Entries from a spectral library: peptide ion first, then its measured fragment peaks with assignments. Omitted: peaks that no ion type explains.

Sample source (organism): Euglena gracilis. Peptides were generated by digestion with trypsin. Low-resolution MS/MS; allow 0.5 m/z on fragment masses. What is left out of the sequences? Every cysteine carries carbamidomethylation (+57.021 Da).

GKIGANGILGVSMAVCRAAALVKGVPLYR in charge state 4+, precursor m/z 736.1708
299.2 <10> [b3] 548.3 <41> [y4] 598.3 <10> [b7] 694.4 <15> [b8-NH3] 704.4 <100> [y6] 705.4 <52> [y6 isotope]
711.4 <17> [b8] 731.9 <8> [precursor-H2O 4+] 832.5 <29> [y7] 837.0 <8> [y15 2+] 872.5 <11> [y16 2+] 878.5 <13> [b18 2+]
881.5 <11> [b10] 881.8 <38> [y26 3+] 919.8 <43> [y27 3+] 949.5 <12> [b20 2+] 981.5 <42> [y18 2+] 1055.6 <29> [b22 2+]
1059.6 <38> [y20 2+] 1116.1 <15> [y21 2+]
How sure: 99%

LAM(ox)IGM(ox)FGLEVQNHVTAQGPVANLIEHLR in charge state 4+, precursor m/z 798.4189
332.1 <99> [b3] 425.2 <20> [y3] 445.2 <34> [b4] 483.2 <36> [y8 2+] 554.3 <27> [y4] 649.3 <33> [b6]
667.4 <100> [y5] 668.4 <22> [y5 isotope] 780.4 <38> [y6] 809.4 <18> [y15 2+] 878.0 <29> [y16 2+] 894.5 <36> [y7]
916.5 <49> [y25 3+] 954.2 <66> [y26 3+] 965.5 <81> [y8] 999.5 <42> [y18 2+] 1015.5 <51> [b19 2+]
How sure: 99%

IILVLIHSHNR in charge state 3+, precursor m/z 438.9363
227.1 <19> [b2] 289.0 <16> [y2] 325.6 <32> [y5 2+] 488.2 <56> [y8 2+] 513.2 <18> [y4] 544.8 <79> [y9 2+]
601.3 <20> [y10 2+] 650.3 <100> [y5] 763.4 <71> [y6] 764.4 <10> [y6 isotope] 876.5 <51> [y7] 975.5 <10> [y8]
976.5 <4> [y8 isotope]
How sure: 99%